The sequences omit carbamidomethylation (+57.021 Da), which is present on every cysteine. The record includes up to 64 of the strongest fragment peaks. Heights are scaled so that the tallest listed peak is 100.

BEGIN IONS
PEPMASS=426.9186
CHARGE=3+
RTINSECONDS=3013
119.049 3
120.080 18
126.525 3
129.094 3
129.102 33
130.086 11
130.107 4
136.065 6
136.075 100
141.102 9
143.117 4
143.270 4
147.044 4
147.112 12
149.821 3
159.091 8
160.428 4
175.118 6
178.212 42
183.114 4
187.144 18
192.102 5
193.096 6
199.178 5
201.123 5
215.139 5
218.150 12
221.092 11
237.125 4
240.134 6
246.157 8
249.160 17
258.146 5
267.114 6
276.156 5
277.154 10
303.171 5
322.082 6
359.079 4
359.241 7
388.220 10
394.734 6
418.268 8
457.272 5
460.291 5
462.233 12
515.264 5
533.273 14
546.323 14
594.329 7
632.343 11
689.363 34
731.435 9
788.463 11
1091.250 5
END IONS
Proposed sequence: LYTLK(gg)QSLAK
Assignment confidence: confident
Next best: none
Mods: a diglycine remnant of ubiquitin on K5; Formula: C58H99N15O17; Calculated mass: 1277.7343 Da; Explained intensity: 42%; Cleavages seen: 6 of 9; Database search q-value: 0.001; Source protein: Translin-associated protein X (TSNAX, Q99598); Location: 243-252; Species: Homo sapiens
Matched peaks: 136.075 imm(Y); 129.102 y1-H2O; 249.160 a2; 546.323 y5; 147.112 y1; 218.150 y2; 788.463 y6; 130.086 y1-NH3; 277.154 b2; 418.268 y4; 394.734 y6++; 201.123 y2-NH3; 130.107 y1-H2O isotope

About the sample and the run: Sample origin: Homo sapiens. Digestion enzyme: trypsin. Instrument and fragmentation method: Orbitrap Fusion Lumos, HCD.